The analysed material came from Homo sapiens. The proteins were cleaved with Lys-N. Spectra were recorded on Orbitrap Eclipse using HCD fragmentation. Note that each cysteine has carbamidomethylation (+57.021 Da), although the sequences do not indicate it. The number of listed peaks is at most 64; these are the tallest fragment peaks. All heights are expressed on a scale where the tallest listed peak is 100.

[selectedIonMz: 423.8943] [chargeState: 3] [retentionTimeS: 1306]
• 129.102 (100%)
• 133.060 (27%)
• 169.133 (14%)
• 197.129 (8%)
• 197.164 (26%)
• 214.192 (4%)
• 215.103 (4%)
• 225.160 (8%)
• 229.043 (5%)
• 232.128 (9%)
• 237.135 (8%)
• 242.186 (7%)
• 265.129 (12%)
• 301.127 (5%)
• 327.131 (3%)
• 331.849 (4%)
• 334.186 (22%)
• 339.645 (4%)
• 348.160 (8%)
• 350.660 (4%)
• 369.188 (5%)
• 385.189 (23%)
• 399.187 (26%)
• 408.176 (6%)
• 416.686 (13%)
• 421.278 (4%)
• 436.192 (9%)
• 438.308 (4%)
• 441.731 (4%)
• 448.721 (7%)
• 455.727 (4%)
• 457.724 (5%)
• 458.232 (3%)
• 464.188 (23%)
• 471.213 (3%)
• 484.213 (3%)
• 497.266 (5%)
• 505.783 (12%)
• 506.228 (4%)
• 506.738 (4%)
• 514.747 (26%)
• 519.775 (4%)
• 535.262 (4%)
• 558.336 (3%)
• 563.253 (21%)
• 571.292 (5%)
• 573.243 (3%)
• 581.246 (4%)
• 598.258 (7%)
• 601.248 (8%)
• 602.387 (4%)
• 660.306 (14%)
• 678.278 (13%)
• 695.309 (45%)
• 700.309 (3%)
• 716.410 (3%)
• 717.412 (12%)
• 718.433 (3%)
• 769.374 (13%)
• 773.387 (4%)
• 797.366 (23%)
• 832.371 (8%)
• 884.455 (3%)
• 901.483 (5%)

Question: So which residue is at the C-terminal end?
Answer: It is asparagine (N).

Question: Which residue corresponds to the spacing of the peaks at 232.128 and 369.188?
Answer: The gap equals 137.060 and corresponds to histidine (H), which has a residue mass of 137.059.

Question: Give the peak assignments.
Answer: 133.06: y1, 214.19: a2, 215.10: y2-NH3, 225.16: b2-NH3, 232.13: y2, 242.19: b2, 327.13: PND internal, 334.19: PVH internal, 339.65: y6-NH3^2+, 348.16: y6^2+, 369.19: y3, 408.18: y7-NH3^2+, 416.69: y7^2+, 421.28: b4-NH3, 438.31: b4, 464.19: HPND internal, 484.21: y4, 506.23: y9-NH3^2+, 514.75: y9^2+, 519.78: b9^2+, 558.34: b5-NH3, 563.25: PNDHV internal, 571.29: y10^2+, 598.26: y5, 660.31: PVHPND internal, 678.28: y6-NH3, 695.31: y6, 832.37: y7, 884.46: b8-NH3, 901.48: b8

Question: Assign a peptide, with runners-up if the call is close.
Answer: KIPVHPNDHVN
Conf.: 99%
Other possibilities: -

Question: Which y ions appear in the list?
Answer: y1, y2, y3, y4, y5, y6, y7, y9 and y10.